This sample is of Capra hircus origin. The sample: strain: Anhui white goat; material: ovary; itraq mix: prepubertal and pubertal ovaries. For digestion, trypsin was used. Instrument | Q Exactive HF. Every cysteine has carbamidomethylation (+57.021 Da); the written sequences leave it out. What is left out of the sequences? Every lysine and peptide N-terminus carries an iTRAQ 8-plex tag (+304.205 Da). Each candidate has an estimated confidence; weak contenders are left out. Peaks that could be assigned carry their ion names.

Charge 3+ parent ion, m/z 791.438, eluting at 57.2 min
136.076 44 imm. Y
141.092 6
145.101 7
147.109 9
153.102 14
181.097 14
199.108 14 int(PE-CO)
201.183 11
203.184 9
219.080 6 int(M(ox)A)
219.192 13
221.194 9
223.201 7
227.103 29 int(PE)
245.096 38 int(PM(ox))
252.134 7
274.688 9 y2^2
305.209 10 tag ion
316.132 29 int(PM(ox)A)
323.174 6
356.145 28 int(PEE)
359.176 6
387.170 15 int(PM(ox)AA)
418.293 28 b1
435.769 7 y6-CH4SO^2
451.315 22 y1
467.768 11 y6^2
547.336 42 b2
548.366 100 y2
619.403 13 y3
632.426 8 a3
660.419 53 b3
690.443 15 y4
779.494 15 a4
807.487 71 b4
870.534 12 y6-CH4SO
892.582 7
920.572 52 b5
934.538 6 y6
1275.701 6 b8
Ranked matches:
1. LELFLPEEYPM(ox)AAPK 0.99
Modified residues: oxidation on M11
Elemental formula: C97[13C]14H174N22[15N]2O30S
Matched intensity: 85%
Stretches of unproven order: P6-E8, P10-M11